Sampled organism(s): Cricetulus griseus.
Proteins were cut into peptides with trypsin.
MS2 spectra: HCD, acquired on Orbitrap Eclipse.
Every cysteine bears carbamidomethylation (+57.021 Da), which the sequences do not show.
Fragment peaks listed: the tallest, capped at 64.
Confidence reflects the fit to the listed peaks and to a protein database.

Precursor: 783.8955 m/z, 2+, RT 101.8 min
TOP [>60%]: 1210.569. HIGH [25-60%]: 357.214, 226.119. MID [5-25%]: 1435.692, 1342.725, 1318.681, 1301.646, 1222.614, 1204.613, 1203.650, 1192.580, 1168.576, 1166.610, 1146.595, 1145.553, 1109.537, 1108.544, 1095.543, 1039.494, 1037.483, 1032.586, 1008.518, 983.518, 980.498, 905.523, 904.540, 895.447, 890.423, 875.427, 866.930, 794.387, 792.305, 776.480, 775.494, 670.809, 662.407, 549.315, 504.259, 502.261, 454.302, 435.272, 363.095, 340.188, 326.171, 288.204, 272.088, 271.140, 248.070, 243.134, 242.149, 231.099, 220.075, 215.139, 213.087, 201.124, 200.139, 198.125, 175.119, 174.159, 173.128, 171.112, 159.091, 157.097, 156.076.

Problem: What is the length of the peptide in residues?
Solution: Its length is 13 residues.

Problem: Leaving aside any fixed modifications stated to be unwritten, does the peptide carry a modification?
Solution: No, there is none to report.

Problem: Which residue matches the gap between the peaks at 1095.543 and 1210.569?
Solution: Peak-to-peak difference 115.026; matches aspartate (D), residue mass 115.027.

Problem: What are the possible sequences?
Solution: FFLRDDTLSDPQI (prob. 90%)

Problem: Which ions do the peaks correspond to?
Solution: y(2)-H2O = 242.149, y(2)-NH3 = 243.134, y(3)-NH3 = 340.188, y(3) = 357.214, b(6) = 794.387, b(8) = 1008.518, b(9) = 1095.543, b(10)-H2O = 1192.580, b(10) = 1210.569, b(12) = 1435.692